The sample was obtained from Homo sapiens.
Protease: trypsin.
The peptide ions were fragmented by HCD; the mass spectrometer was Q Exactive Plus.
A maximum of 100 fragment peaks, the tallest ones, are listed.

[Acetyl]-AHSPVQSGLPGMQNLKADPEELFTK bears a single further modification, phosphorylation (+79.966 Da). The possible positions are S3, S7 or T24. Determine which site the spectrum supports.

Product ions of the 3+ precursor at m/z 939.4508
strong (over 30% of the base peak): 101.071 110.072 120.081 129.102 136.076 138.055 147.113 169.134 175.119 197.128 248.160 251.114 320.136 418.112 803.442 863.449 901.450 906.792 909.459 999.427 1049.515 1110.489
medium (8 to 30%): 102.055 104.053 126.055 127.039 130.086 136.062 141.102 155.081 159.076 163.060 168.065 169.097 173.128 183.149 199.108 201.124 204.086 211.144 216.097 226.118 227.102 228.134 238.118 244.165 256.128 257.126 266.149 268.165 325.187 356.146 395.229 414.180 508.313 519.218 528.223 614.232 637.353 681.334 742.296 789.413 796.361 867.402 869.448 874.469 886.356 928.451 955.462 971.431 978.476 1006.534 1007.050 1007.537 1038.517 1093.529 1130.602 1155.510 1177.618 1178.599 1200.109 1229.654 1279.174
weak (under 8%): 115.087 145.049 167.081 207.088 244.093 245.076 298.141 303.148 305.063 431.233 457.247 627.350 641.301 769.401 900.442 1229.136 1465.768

The modification is on S3: [Acetyl]-AHS[Phospho]PVQSGLPGMQNLKADPEELFTK. b_3+ at 418.112, b_5+ at 614.232 and y_22++ at 1200.109 can be explained by S3 but not by S7. The ions b_3+ at 418.112, y_7+ at 863.449 and y_16++ at 909.459 fit S3 and not T24.

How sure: near certain, 99%
Annotated peaks: 147.113: y_1+, 248.160: y_2+, 395.229: y_3+, 508.313: y_4+, 637.353: y_5+, 863.449: y_7+, 978.476: y_8+, 1049.515: y_9+, 1177.618: y_10+, 909.459: y_16++, 1200.109: y_22++, 251.114: b_2+, 418.112: b_3+, 614.232: b_5+, 742.296: b_6+, 886.356: b_8+, 999.427: b_9+, 129.102: y_1-H2O+, 130.086: y_1-NH3+, 320.136: b_3-H3PO4+, 901.450: b_9-H3PO4+, 928.451: b_18-H3PO4++, 971.431: a_9+, 906.792: precursor-H3PO4+++, 155.081: int. PG, 169.134: int. PV-CO, 183.149: int. LP-CO, 197.128: int. PV, 199.108: int. PE-CO, 211.144: int. LP, 216.097: int. QS, 227.102: int. PE, 228.134: int. VQ, 268.165: int. GLP, 305.063: int. HS[Phospho], 325.187: int. PVQ, 356.146: int. PEE, 414.180: int. PGMQ, 528.223: int. PGMQN, 101.071: immonium Q, 102.055: immonium E, 104.053: immonium M, 110.072: immonium H, 120.081: immonium F